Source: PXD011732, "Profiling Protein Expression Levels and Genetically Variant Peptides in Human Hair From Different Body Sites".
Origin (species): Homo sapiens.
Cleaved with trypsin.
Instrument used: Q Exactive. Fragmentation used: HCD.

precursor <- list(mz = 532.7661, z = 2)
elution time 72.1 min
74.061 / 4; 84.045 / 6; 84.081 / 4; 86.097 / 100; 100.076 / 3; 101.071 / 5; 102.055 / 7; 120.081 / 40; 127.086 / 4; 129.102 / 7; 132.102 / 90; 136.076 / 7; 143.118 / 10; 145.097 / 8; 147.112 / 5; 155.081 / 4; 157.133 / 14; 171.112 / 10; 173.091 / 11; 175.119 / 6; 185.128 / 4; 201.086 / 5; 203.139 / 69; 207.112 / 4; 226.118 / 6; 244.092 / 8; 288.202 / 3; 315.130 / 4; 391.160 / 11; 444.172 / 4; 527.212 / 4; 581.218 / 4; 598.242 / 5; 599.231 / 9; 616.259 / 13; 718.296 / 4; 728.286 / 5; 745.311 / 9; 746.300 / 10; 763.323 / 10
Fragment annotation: 86.097 [immonium L/I]; 132.102 [y1]; 203.139 [y2]; 120.081 [immonium F]; 616.259 [b6]; 391.160 [int NEF]; 173.091 [b2]; 763.323 [b7]; 143.118 [int VA-CO]; 171.112 [int VA]; 746.300 [b7-NH3]; 599.231 [b6-NH3]; 745.311 [b7-H2O]; 244.092 [int EN]; 145.097 [a2]; 102.055 [immonium E]; 84.045 [immonium E-H2O]; 226.118 [b3-H2O]; 598.242 [b6-H2O]; 201.086 [int AE]; 185.128 [y2-H2O]; 74.061 [a1]; 444.172 [int AENE]; 155.081 [b2-H2O]; 315.130 [int AEN]
Proposed sequence: TAAENEFVAL - confident, 99%
Mods: none
Precursor error: -0.9 ppm
Matched intensity: 85%
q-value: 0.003
Protein: Keratin, type II cytoskeletal 75 (KRT75, O95678)
Organism: Homo sapiens
Observed mass: 1063.518 Da
Cleavage: one end was not made by the enzyme
Residues whose order the peaks leave open: T1-A2, A3-E6